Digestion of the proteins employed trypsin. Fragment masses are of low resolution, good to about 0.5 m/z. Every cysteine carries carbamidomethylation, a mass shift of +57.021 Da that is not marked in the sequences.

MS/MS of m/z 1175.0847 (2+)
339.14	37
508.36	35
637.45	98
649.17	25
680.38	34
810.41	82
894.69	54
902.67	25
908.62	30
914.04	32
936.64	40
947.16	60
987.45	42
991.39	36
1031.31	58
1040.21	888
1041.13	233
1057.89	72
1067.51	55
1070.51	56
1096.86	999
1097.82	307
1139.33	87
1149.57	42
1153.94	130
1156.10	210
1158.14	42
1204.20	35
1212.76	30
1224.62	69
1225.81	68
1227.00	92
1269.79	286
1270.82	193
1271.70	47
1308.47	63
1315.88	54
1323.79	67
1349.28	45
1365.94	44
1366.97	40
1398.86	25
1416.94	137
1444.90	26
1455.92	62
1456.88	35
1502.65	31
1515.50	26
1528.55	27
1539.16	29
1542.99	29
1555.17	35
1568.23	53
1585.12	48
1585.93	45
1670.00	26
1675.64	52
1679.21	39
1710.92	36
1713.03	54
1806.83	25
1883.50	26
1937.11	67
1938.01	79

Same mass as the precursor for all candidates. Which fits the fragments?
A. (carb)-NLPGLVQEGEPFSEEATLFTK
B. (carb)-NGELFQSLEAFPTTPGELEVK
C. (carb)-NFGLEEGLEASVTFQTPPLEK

The answer is A.

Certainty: probable
What each peak is:
y4 508.36
b6 637.45
y6 680.38
b8 894.69
y19++ 1040.21
y20++ 1096.86
y11 1269.79
y11 iso1 1270.82
y12 1398.86
y13 1455.92
y13 iso1 1456.88
b15 1670.00
b18-H2O 1937.11